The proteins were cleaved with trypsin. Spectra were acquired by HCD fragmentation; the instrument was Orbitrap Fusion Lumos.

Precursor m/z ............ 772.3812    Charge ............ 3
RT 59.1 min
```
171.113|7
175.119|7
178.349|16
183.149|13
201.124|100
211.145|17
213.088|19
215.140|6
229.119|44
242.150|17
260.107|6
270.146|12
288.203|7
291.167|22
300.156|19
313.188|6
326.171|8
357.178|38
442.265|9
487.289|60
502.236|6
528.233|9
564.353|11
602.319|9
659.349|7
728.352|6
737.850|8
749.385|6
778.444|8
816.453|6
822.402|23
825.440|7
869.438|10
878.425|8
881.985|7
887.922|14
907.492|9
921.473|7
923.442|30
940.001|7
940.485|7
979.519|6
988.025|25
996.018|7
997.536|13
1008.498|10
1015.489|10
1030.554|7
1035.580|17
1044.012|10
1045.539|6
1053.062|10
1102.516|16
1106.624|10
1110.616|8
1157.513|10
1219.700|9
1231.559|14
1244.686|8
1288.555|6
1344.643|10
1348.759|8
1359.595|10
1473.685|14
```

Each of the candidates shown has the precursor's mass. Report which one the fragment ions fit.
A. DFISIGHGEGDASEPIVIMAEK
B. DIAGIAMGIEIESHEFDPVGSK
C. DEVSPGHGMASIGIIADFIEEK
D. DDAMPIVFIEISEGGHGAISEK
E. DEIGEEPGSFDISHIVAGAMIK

Best fit: B
b and y ions matched to peaks: 0 for A, 18 for B, 1 for C, 0 for D and 0 for E.

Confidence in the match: 0.99
Peak labels:
291.167 → y3
487.289 → y5
602.319 → y6
749.385 → y7
878.425 → y8
1015.489 → y9
1102.516 → y10
1231.559 → y11
1344.643 → y12
1473.685 → y13
822.402 → y15^2+
887.922 → y16^2+
923.442 → y17^2+
1008.498 → y19^2+
1044.012 → y20^2+
229.119 → b2
300.156 → b3
357.178 → b4
201.124 → a2
171.113 → GI internal
213.088 → DP internal
242.150 → IAG internal
260.107 → AMG internal
313.188 → AGIA internal